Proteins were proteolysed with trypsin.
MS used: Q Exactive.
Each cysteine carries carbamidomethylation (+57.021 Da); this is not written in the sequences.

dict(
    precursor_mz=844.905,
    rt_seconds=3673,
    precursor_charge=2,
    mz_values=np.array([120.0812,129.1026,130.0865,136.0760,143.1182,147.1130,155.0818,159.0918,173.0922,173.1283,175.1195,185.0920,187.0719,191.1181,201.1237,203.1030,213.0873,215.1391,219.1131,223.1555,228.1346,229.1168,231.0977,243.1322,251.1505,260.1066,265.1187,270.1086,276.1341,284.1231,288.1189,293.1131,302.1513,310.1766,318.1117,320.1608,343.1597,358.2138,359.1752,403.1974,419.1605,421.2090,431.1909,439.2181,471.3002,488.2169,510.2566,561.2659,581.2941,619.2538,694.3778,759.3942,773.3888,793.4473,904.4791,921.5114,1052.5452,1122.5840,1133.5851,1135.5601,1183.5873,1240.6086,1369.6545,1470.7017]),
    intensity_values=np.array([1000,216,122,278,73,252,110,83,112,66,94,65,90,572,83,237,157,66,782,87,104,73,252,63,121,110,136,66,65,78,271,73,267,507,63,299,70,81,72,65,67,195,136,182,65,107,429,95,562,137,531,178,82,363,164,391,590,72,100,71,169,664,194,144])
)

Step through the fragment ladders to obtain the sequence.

Charge 2+ and m/z 844.905 put the neutral mass of the precursor at 1687.795 Da.

For the y series, read from the C-terminus and start from water plus a proton (19.018):
y1 147.1130: +128.0952 = K
y2 310.1766: +163.0636 = Y
y3 439.2181: +129.0415 = E
y4 510.2566: +71.0385 = A
y5 581.2941: +71.0375 = A
y6 694.3778: +113.0837 = L/I
y7 793.4473: +99.0695 = V
y8 921.5114: +128.0641 = Q
y9 1052.5452: +131.0338 = M
y10 1183.5873: +131.0421 = M
y11 1240.6086: +57.0213 = G
y12 1369.6545: +129.0459 = E
y13 1470.7017: +101.0472 = T
Going from the last y ion to the whole peptide (MH+): 218.10 = a mass that would fit A + F

b series, read from the N-terminus, beginning at a proton (1.007):
b2 219.1131: +218.1058 = a mass that would fit A + F
b3 320.1608: +101.0477 = T

That gives [218.1058 Da]TEGMMQVLAAEYK; these steps do not settle the rest. L is written for L/I.

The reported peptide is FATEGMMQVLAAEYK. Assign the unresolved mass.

Gap 218.1058 -> FA (218.106)
Whole peptide: calculated 1687.795 Da, measured 1687.795.

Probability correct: 0.99
What each peak is:
* 120.0812 = immonium F
* 129.1026 = y1-H2O
* 130.0865 = y1-NH3
* 136.0760 = immonium Y
* 147.1130 = y1
* 155.0818 = AT-H2O internal
* 173.0922 = AT internal
* 187.0719 = EG internal
* 191.1181 = a2
* 203.1030 = TE-CO internal
* 213.0873 = TE-H2O internal
* 219.1131 = b2
* 228.1346 = QV internal
* 231.0977 = TE internal
* 260.1066 = MQ internal
* 265.1187 = EY-CO internal
* 270.1086 = TEG-H2O internal
* 288.1189 = TEG internal
* 293.1131 = EY internal
* 302.1513 = b3-H2O
* 310.1766 = y2
* 318.1117 = EGM internal
* 320.1608 = b3
* 359.1752 = MQV internal
* 419.1605 = TEGM internal
* 421.2090 = y3-H2O
* 431.1909 = b4-H2O
* 439.2181 = y3
* 488.2169 = b5-H2O
* 510.2566 = y4
* 581.2941 = y5
* 619.2538 = b6-H2O
* 694.3778 = y6
* 793.4473 = y7
* 904.4791 = y8-NH3
* 921.5114 = y8
* 1052.5452 = y9
* 1183.5873 = y10
* 1240.6086 = y11
* 1369.6545 = y12
* 1470.7017 = y13